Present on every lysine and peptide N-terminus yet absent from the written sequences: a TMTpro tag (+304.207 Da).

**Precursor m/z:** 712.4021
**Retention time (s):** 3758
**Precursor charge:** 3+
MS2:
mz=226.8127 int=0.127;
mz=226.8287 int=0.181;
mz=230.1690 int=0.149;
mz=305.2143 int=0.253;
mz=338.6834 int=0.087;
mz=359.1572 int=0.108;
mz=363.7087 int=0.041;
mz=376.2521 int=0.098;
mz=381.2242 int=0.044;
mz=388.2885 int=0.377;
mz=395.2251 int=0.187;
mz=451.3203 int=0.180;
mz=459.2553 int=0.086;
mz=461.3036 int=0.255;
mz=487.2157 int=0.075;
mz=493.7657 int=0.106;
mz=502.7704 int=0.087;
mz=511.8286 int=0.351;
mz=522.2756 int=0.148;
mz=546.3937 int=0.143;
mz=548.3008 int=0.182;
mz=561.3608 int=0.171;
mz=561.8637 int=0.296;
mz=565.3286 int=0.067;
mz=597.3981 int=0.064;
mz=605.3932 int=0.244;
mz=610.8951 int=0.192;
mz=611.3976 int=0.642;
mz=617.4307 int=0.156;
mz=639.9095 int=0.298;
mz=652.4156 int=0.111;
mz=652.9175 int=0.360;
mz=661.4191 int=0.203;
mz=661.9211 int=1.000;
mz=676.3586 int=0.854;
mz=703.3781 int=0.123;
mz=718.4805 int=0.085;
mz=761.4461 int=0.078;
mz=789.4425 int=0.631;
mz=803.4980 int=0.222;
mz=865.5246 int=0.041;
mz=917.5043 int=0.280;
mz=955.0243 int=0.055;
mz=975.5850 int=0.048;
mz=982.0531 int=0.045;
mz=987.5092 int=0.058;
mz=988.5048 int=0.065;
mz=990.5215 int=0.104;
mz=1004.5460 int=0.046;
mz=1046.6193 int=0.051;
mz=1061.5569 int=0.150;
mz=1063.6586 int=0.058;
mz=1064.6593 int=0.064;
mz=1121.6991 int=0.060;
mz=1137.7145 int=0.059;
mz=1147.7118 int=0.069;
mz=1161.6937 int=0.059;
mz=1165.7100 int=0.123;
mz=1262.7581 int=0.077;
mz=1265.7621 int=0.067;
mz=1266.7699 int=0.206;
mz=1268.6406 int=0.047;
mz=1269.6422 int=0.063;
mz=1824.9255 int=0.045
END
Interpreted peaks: y3 +KPG 605.3932, y4 +I 718.4805, y7 +DAA 975.5850, b1 +A 376.2521, b3 +GD 548.3008, b4 +Q 676.3586, b5 +I 789.4425, b6 +Q 917.5043, b7 +S 1004.5460, b8 +G 1061.5569, b14²⁺ 982.0531, b7-NH3 987.5092, a5 761.4461, int(SGVD) 359.1572, int(AIK) 617.4307, tag ion 305.2143, b7-NH3 isotope 988.5048
Likeliest peptide: AGDQIQSGVDAAIKPG
Match probability: 0.99
Mods: only the fixed ones; Error: -1.6 ppm; Bonds covered: 11 of 15; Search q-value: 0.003; Observed mass: 2134.184 Da; Residues the ladder does not order: G2-D3, D10-A12, P15-G16

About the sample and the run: Proteins were cut into peptides with trypsin. Mass spectrometer used: Orbitrap Fusion Lumos.